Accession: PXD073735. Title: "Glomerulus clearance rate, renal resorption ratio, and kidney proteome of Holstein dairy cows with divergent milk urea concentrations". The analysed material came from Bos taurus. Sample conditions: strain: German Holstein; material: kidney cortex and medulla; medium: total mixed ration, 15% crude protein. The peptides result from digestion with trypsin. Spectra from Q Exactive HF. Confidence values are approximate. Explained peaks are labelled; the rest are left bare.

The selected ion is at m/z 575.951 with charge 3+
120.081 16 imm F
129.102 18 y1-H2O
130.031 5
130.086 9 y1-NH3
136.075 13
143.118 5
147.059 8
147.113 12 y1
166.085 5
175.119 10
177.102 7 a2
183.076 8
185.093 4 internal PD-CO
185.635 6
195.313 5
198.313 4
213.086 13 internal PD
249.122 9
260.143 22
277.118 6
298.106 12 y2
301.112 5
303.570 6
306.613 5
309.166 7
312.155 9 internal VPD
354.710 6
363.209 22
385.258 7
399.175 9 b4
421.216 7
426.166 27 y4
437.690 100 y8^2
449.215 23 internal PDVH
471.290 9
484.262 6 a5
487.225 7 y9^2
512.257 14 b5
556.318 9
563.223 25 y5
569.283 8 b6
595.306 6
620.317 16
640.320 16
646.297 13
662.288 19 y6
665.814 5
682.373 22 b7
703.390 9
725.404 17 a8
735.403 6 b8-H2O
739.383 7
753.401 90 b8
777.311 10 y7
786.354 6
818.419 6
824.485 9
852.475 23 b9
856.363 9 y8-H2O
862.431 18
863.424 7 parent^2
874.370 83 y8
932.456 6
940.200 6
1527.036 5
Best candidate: GFGHIGIAVPDVHGAC(+47.98)K
Confidence in the match: very likely
Competing matches: none
Theoretical neutral mass: 1724.8304 Da
Cleavages seen: 12 of 16
Measured neutral mass: 1724.831 Da
Order not shown by the fragments: G1-H4, G14-A15